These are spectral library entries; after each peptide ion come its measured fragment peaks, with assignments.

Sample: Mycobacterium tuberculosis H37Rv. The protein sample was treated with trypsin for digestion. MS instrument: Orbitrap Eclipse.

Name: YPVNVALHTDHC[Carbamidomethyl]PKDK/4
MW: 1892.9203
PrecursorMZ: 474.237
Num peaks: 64
110.071 26 immonium H
119.050 9
120.081 18
129.102 100 y1-18
130.086 9 y1-17
136.076 91 immonium Y
147.044 11
157.097 29
169.134 45
175.120 22
183.113 11
186.124 17
197.129 17
201.124 15
214.119 23
226.156 12
259.077 10
262.140 17 y2
285.156 11 internal NVA
286.141 22
311.172 11 internal PVN
333.189 54
341.184 13 internal PKD
347.172 9
392.694 10 y6^2+
395.680 11
416.262 11
432.757 9
433.473 12 y15^4+
433.725 12 y15^4+ isotope
448.216 36
464.756 21
487.289 33 y4
500.733 9 y8^2+
556.322 11
561.300 38
562.304 54
569.261 22 y9^2+
572.351 16
616.366 8
647.327 12 y5
651.231 8
660.368 19
661.363 48
661.823 15
662.356 12
671.422 16
700.358 11
701.373 9
710.862 10 y12^2+
715.845 10
747.345 17
750.358 10
759.365 10 y13-17^2+
767.881 23 y13^2+
772.405 8
773.355 9
784.385 13 y6
789.408 12
790.416 62
817.416 8 y14^2+
818.380 9
1000.452 13 y8
1137.511 9 y9
P(correct): 0.99